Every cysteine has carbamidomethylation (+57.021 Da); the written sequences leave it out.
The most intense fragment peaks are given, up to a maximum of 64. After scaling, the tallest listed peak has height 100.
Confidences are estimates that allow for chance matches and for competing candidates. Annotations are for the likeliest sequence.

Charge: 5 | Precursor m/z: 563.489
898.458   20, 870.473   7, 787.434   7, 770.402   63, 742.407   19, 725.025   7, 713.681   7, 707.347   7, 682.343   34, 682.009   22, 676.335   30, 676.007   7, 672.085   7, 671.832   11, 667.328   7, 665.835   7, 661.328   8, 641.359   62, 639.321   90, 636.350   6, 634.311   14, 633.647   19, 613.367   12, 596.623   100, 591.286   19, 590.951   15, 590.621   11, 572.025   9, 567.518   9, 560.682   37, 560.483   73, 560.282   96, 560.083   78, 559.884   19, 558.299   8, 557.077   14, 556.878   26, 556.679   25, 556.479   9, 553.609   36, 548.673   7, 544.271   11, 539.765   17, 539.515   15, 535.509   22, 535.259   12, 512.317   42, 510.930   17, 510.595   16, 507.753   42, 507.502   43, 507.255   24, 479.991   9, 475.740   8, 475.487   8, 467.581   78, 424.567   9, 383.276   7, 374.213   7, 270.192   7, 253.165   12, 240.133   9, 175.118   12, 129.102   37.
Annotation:
175.118	y1
374.213	y3
558.299	y9^2+
636.350	y10^2+
424.567	y10^3+
467.581	y11^3+
510.595	y12^3+
553.609	y13^3+
596.623	y14^3+
639.321	y15^3+
682.009	y16^3+
725.025	y17^3+
270.192	b2
383.276	b3
512.317	b4
641.359	b5
770.402	b6
898.458	b7
707.347	b11^2+
253.165	b2-NH3
634.311	b10-NH3^2+
613.367	a5
742.407	a6
559.884	precursor-H2O^5+
560.083	precursor-NH3^5+
510.930	y12^3+ isotope
560.282	precursor-NH3^5+ isotope
560.483	precursor-NH3^5+ 2nd isotope
560.682	precursor-NH3^5+ 3rd isotope
682.343	y16^3+ isotope
Candidate: LRLEEEQKEEEERKAREEQAQR
Confidence in the match: almost certain
Taxon: Homo sapiens
Measured neutral mass: 2812.409 Da
Order not shown by the fragments: L1-R2, K14-Q19, A20-Q21

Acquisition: The sample analysed here came from Homo sapiens. The sample: clinical group: histologically normal; time: fetal; material: liver; extract: basic reversed-phase peptide fractionation; method: basic reversed-phase fractionation, LTQ Orbitrap Elite; fraction: 04. Protease for the digest: trypsin. Fragmented by HCD.